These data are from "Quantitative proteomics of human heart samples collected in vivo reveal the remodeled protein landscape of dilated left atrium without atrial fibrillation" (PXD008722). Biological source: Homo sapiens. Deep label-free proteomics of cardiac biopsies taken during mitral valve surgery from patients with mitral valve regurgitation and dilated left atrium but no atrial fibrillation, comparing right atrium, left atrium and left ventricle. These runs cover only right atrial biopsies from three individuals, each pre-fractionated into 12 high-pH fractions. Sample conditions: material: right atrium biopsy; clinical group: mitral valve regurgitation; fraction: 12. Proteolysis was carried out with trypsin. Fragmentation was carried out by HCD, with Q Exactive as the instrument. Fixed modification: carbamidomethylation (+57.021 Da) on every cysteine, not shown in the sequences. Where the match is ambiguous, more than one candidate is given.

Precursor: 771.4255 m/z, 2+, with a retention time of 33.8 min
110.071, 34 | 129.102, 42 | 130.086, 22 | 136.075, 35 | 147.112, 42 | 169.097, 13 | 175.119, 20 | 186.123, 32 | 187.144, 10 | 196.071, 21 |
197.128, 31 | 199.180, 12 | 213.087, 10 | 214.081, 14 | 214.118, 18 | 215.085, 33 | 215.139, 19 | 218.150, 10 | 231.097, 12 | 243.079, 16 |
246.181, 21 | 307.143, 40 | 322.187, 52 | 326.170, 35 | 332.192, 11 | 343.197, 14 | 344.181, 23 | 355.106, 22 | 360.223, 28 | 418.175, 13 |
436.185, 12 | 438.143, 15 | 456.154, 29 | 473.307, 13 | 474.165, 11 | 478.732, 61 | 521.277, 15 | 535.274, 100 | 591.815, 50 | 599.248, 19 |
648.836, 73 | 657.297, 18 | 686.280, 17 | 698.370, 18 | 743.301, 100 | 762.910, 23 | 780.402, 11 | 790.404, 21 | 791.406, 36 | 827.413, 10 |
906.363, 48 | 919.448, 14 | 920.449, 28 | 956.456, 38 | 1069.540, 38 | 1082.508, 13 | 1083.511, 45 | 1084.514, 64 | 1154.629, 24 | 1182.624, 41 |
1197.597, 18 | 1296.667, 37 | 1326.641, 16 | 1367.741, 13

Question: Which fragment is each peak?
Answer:
mz,ion
147.112,y1 +K
246.181,y2 +V
360.223,y3 +N
473.307,y4 +L
827.413,b6
956.456,b7 +E
478.732,b7(2+)
1069.540,b8 +L
535.274,b8(2+)
1182.624,b9 +L
591.815,b9(2+)
1296.667,b10 +N
648.836,b10(2+)
698.370,b11(2+) +V
129.102,y1-H2O
130.086,y1-NH3
343.197,y3-NH3
1154.629,a9
762.910,precursor-NH3(2+)
110.071,Imm-H
136.075,Imm-Y

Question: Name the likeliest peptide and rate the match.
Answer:
- HLREYQELLNVK 99%
Apparently also in the isolation window: ITEIYEGTSEIQR, charge 2, m/z 769.89; its peaks: y1 175.119, b2 215.139, b3 344.181, y7 790.404, y8 919.448, y9 1082.508